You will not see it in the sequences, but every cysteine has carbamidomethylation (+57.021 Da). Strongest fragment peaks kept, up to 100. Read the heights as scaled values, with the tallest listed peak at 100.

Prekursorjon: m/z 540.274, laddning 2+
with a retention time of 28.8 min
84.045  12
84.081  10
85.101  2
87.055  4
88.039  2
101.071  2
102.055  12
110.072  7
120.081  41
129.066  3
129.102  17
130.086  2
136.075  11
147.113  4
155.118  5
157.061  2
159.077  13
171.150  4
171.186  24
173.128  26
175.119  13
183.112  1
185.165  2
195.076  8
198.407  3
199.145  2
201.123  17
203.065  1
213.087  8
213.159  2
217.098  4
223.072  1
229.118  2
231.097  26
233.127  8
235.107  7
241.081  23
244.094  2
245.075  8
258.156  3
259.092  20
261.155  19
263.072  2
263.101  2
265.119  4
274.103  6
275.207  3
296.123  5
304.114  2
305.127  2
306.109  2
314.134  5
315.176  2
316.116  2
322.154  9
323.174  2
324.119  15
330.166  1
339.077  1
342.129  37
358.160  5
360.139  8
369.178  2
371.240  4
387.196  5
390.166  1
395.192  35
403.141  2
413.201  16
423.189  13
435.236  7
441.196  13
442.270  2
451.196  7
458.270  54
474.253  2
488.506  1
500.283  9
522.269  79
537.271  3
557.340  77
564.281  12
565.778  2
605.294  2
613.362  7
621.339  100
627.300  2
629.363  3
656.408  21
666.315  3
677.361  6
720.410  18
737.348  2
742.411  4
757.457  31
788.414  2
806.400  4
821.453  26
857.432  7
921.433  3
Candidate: EETVVSLM[+15.9949]R (0.99)
Mods: oxidation on M8
Monoisotopic mass: 1078.5329 Da
Cleavages seen: 7 of 8
Protein: AMMECR1 domain-containing protein (SMACR_06406, A0A8S8ZHC6)
Position in protein: 253-261
Protein's organism: Sordaria macrospora
Assignments:
175.119  y1
322.154  y2
435.236  y3
522.269  y4
621.339  y5
720.410  y6
821.453  y7
259.092  b2
360.139  b3
258.156  y2-CH4SO
305.127  y2-NH3
371.240  y3-CH4SO
458.270  y4-CH4SO
557.340  y5-CH4SO
656.408  y6-CH4SO
757.457  y7-CH4SO
241.081  b2-H2O
342.129  b3-H2O
441.196  b4-H2O
627.300  b6-H2O
102.055  a1
231.097  a2
330.166  int ETV
84.045  E-H2O immonium

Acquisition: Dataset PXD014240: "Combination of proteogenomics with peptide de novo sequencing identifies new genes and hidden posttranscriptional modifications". Source species: Sordaria macrospora. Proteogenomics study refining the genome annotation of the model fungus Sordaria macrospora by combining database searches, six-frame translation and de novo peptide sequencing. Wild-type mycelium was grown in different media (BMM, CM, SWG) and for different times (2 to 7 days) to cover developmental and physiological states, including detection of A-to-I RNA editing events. Recorded for this sample: strain: R19027 (wild type); genotype: wild type; genome: PRJNA391581; material: mycelium; time: 7 days; medium: BMM liquid medium; method: trypsin digestion, pH 8. Proteolytic enzyme: trypsin.